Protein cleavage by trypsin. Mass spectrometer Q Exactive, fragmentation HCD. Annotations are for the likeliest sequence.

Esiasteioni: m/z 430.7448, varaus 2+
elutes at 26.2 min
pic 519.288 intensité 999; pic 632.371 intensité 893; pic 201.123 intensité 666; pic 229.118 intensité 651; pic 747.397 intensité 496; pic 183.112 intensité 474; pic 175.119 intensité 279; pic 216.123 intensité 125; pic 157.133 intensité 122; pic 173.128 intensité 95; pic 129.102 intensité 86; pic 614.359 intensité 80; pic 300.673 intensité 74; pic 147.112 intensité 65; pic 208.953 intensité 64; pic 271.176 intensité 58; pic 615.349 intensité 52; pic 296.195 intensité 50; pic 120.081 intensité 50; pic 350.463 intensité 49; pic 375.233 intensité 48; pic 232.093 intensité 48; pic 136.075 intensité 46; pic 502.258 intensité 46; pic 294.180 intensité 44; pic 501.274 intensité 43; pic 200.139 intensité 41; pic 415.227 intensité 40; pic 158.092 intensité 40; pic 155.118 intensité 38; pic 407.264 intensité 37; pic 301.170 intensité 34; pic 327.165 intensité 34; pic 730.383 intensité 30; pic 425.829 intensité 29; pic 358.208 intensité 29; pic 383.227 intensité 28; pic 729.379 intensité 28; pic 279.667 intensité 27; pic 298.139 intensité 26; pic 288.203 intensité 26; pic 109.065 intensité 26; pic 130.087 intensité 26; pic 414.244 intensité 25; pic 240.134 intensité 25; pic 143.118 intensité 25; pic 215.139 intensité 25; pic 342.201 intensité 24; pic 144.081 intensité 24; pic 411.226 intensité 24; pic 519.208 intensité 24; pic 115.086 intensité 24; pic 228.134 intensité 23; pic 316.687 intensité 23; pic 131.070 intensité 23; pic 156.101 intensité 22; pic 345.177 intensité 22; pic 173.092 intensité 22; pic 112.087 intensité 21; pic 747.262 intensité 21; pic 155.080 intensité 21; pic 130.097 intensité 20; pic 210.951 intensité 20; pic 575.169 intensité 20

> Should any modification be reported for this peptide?
No modifications to list.

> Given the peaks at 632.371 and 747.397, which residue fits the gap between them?
Peak-to-peak difference 115.026; matches aspartate (D), residue mass 115.027.

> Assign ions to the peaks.
ion	m/z
Imm-R-NH3	112.087
y1-NH3+	158.092
y1+	175.119
a2+	201.123
b2+	229.118
internal SGS	232.093
y2-NH3+	271.176
y2+	288.203
y6++	316.687
b3+	342.201
internal LSGS	345.177
y3-NH3+	358.208
y3+	375.233
b4-H2O+	411.226
y4-H2O+	414.244
y4-NH3+	415.227
y5-H2O+	501.274
y5-NH3+	502.258
y5+	519.288
y6-H2O+	614.359
y6-NH3+	615.349
y6+	632.371
y7+	747.397

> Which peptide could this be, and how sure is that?
* LDLSGSLR, probability 99%

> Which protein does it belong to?
Apolipoprotein B-100 (apoba, A0A1S3SQ44), residues 1782 to 1789.

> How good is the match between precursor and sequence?
Computed m/z 430.7454, giving -1.5 ppm error.

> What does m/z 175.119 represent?
The peak at m/z 175.119 is the ion y1+, which here means the last residue (R), charge 1+.